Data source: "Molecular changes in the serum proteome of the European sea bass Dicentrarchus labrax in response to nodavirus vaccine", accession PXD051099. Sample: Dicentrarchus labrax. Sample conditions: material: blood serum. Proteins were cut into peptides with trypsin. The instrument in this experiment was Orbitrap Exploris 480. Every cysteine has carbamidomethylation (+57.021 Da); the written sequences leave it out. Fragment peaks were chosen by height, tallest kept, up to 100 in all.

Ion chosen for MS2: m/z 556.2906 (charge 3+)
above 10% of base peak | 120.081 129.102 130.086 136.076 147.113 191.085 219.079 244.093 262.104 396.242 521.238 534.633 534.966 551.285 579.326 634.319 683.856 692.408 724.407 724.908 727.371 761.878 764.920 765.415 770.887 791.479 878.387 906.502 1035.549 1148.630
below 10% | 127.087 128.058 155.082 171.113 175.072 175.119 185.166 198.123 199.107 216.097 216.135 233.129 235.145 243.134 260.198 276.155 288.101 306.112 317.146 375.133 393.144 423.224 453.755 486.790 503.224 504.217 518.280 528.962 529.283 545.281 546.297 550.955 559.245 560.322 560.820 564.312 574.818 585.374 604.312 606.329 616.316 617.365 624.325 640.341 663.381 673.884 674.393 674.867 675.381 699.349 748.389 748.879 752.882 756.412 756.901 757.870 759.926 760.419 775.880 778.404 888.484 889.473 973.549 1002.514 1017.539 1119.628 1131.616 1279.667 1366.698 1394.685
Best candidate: M[+15.9949]ATN[+0.9840]LFIRVPSCLK, more likely than not; else M[+15.9949]ATNLFIRVPSCLK at M+1, less likely
Neutral mass: 1665.850 Da
Assignments for the first candidate: 120.081 = F immonium, 129.102 = y1-H2O, 130.086 = y1-NH3, 147.113 = y1, 155.082 = b2-CH4SO, 191.085 = a2, 219.079 = b2, 260.198 = y2, 486.790 = y8 2+, 560.322 = y9 2+, 560.820 = y9 2+ iso1, 604.312 = y5, 624.325 = b11 2+, 724.908 = y12 2+, 760.419 = y13 2+, 1119.628 = y9